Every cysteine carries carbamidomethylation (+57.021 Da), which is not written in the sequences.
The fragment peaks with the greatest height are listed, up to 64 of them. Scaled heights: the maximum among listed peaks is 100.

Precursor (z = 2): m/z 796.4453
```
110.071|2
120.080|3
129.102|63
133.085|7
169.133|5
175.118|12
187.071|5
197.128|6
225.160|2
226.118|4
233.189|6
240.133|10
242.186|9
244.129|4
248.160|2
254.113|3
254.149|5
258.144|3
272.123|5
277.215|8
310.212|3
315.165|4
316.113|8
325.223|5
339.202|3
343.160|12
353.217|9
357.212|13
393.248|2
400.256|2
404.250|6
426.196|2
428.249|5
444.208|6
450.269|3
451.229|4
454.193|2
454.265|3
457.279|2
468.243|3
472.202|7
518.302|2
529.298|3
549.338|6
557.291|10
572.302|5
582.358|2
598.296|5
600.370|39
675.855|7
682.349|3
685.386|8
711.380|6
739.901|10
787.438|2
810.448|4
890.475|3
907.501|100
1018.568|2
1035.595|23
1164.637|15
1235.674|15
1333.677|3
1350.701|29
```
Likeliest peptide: LKDAEKPVLFFER
Conf.: 99%
Mods: none; Precursor mass error: -0.6 ppm; Cleavages seen: 11 of 12; Taxon: Homo sapiens; Observed mass: 1590.876 Da; Residues the ladder does not order: F11-E12
Ions assigned: [(907.501, "y7+"), (1350.701, "y11+"), (1035.595, "y8+"), (1235.674, "y10+"), (1164.637, "y9+"), (357.212, "b3+"), (175.118, "y1+"), (739.901, "y12++"), (557.291, "b5+"), (240.133, "int. EK-H2O"), (242.186, "b2+"), (316.113, "int. DAE"), (685.386, "b6+"), (675.855, "y11++"), (711.380, "y5+"), (197.128, "int. PV"), (444.208, "int. KDAE"), (428.249, "b4+"), (187.071, "int. DA"), (598.296, "y4+"), (325.223, "int. KPV"), (169.133, "int. PV-CO"), (451.229, "y3+"), (810.448, "y6+"), (315.165, "int. KDA"), (244.129, "int. KD"), (890.475, "y7-NH3+"), (310.212, "int. PVL"), (454.265, "int. EKPV"), (339.202, "b3-H2O+"), (120.080, "imm(F)"), (1333.677, "y11-NH3+"), (529.298, "a5+"), (258.144, "int. EK"), (400.256, "a4+"), (518.302, "y8++"), (225.160, "b2-NH3+"), (787.438, "p-H2O++"), (1018.568, "y8-NH3+"), (457.279, "int. PVLF")]

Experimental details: The material is from Homo sapiens. Sample details: clinical group: histologically normal; time: adult; material: B cells; extract: basic reversed-phase peptide fractionation; method: basic reversed-phase fractionation, LTQ Orbitrap Elite; fraction: 15. Proteins were subjected to digestion with trypsin. Frag. method: HCD.